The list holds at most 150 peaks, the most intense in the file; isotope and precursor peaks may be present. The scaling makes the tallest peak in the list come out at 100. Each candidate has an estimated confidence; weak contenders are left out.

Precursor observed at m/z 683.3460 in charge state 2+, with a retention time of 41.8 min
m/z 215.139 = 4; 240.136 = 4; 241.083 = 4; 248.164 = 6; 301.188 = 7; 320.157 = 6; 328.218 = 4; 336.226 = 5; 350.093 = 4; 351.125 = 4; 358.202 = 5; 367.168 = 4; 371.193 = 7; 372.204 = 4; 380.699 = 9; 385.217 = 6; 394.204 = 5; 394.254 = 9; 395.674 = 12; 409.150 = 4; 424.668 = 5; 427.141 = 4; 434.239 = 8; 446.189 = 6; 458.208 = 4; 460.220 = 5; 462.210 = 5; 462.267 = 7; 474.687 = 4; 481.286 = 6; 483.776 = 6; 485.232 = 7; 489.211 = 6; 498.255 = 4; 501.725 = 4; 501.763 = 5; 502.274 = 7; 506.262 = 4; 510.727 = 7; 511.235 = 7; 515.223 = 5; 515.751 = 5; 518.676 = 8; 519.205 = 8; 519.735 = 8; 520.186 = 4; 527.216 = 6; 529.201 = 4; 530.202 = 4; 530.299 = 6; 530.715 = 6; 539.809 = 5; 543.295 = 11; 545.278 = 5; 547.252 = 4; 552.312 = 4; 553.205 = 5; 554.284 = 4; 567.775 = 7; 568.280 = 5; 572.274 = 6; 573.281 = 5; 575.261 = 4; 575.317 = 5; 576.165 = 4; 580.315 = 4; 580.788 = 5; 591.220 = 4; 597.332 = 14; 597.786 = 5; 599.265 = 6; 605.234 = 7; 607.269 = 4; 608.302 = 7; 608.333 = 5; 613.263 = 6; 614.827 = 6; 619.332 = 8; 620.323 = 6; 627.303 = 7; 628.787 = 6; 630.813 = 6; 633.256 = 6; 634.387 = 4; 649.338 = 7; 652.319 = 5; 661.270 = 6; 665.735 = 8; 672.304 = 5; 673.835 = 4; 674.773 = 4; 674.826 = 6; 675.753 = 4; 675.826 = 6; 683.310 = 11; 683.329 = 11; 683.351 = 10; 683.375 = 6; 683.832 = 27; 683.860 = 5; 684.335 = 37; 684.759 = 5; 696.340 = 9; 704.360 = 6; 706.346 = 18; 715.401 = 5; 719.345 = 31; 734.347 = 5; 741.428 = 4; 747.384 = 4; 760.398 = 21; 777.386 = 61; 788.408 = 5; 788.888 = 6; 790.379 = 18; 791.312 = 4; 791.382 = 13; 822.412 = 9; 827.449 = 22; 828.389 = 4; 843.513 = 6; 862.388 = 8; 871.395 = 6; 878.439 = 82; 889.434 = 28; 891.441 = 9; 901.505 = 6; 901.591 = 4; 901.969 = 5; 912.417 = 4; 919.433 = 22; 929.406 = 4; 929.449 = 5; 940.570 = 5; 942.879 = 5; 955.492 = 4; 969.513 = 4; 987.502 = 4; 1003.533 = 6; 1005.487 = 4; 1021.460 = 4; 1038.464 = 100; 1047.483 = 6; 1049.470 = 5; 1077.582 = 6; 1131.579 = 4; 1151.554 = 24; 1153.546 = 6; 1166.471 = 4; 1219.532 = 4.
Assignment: TIIC[Carbamidomethyl]TASGQWTK - 0.99
Mods: carbamidomethylation on C4
Monoisotopic mass: 1364.6758 Da
Precursor mass error: +1.2 ppm
Explained intensity: 28%
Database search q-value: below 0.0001
Observed mass: 1364.677 Da
Stretches of unproven order: T1-I2, G8-Q9, T11-K12
Explained peaks:
m/z 215.139: b2
m/z 248.164: y2
m/z 328.218: b3
m/z 434.239: y3
m/z 510.727: y9-H2O 2+
m/z 519.735: y9 2+
m/z 545.278: y4-NH3
m/z 567.775: y10-NH3 2+
m/z 568.280: y10-NH3 2+ isotope
m/z 619.332: y5
m/z 674.826: prec-NH3 2+
m/z 706.346: y6
m/z 747.384: b7
m/z 777.386: y7
m/z 878.439: y8
m/z 1021.460: y9-NH3
m/z 1038.464: y9
m/z 1151.554: y10

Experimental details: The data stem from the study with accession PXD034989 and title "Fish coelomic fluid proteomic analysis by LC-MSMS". The peptides come from proteins digested with trypsin. The instrument used was timsTOF Pro.